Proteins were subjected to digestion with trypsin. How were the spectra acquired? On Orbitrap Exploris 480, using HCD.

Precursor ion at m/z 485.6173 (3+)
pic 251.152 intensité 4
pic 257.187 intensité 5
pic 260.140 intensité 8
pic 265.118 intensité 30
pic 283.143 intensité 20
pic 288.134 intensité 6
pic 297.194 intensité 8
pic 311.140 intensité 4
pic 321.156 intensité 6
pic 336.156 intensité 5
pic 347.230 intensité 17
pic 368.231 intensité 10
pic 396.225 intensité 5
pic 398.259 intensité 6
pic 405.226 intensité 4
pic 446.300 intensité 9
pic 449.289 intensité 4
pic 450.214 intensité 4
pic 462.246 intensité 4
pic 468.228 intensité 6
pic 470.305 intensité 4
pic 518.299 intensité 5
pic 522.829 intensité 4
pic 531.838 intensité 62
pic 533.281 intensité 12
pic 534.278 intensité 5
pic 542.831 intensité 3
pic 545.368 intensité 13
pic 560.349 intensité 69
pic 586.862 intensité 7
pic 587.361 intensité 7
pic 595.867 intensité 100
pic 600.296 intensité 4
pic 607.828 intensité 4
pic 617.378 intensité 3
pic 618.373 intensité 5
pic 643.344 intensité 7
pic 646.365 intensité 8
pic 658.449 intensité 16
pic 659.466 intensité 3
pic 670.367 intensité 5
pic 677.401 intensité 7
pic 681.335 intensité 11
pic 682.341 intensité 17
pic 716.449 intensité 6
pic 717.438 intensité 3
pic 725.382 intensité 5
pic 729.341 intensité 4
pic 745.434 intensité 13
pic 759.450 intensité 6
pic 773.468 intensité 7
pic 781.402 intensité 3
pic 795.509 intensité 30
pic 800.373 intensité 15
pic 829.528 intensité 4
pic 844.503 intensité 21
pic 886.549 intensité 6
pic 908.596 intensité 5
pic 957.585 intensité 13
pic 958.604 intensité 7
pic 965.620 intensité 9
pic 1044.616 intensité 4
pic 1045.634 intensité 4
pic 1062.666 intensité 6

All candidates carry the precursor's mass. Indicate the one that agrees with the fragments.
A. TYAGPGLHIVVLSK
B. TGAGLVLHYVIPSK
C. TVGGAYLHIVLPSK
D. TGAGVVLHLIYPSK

Candidate A. Ion matches (b and y): 15 for A, 1 for B, 1 for C and 1 for D.

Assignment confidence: very high, 99%
Interpreted peaks: y3 = 347.230, y4 = 446.300, y5 = 545.368, y6 = 658.449, y7 = 795.509, y7^2+ = 398.259, y8 = 908.596, y9 = 965.620, y10 = 1062.666, y10^2+ = 531.838, y11^2+ = 560.349, y12^2+ = 595.867, y13^2+ = 677.401, b2 = 265.118, b3 = 336.156, y10-NH3 = 1045.634, y10-H2O^2+ = 522.829, y12-H2O^2+ = 586.862, LH internal = 251.152, AGPG internal = 283.143, PGLH internal = 405.226, HIVV internal = 449.289, PGLHIV internal = 617.378, y12-H2O^2+ 13C = 587.361